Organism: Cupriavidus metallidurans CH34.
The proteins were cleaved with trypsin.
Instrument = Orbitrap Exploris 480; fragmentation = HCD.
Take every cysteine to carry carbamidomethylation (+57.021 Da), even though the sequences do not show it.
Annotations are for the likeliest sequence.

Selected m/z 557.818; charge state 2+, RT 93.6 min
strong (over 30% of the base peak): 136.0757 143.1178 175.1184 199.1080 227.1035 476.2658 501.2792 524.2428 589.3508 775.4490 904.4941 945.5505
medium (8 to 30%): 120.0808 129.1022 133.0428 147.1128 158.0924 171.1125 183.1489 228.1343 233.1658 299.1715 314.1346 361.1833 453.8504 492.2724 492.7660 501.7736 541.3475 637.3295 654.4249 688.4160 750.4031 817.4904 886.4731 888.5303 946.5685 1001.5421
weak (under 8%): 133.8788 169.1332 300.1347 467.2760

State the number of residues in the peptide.
The peptide is 10 residues long.

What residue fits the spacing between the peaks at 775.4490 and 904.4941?
Spacing 129.0451 -> glutamate (E), residue mass 129.0426.

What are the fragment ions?
143.1178  AV-CO internal
158.0924  y1-NH3
171.1125  AV internal
175.1184  y1
183.1489  a2
199.1080  PE-CO internal
227.1035  PE internal
314.1346  PES internal
476.2658  y4
492.2724  y9-H2O++
492.7660  y9-NH3++
501.2792  y9++
589.3508  y5
688.4160  y6
775.4490  y7
886.4731  y8-H2O
904.4941  y8
1001.5421  y9

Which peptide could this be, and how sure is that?
LPESVLAVMR, 0.99

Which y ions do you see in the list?
y1, y4, y5, y6, y7, y8 and y9.

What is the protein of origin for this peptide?
Plasmid partition protein (parB, Q1LAZ7), residues 213 to 222.